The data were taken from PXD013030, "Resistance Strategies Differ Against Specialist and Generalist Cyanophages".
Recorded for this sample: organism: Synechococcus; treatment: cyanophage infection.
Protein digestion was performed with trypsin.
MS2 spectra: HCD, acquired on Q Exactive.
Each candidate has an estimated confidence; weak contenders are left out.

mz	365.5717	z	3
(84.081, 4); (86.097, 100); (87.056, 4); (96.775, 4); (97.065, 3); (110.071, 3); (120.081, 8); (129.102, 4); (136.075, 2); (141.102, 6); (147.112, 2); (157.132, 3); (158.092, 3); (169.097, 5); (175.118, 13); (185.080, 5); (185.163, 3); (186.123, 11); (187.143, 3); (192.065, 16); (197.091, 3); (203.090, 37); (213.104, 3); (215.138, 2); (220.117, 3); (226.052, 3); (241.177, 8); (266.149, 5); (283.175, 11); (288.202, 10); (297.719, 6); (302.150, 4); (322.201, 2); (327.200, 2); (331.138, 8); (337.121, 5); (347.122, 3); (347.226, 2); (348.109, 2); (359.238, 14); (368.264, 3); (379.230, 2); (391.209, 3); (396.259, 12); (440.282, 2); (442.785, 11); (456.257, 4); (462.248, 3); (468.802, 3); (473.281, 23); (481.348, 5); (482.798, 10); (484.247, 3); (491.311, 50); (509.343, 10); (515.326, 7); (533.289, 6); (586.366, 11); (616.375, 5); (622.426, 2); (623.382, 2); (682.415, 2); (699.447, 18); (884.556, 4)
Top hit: LPK(+57.02)ILNALR
How sure: strong, 90%
Close rivals: none in contention
Modifications: carbamidomethylation on K3
Chemical formula: C50H91N15O12
Intensity explained: 60%
Bond coverage: 8 of 8
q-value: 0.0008
Measured neutral mass: 1093.693 Da
Order not fixed by the main ion series: none
Fragment assignments:
immonium L/I	86.097
y8²⁺	491.311
y4	473.281
y6	699.447
y3	359.238
y1	175.118
b3	396.259
y5	586.366
internal PK(+57.02)	283.175
y7²⁺	442.785
y8-NH3²⁺	482.798
y2	288.202
b4	509.343
a4	481.348
immonium N	87.056
y4-NH3	456.257
y7	884.556
y1-NH3	158.092
a3	368.264
internal PK(+57.02)ILN	623.382
y6-NH3	682.415
b5	622.426
b3-NH3	379.230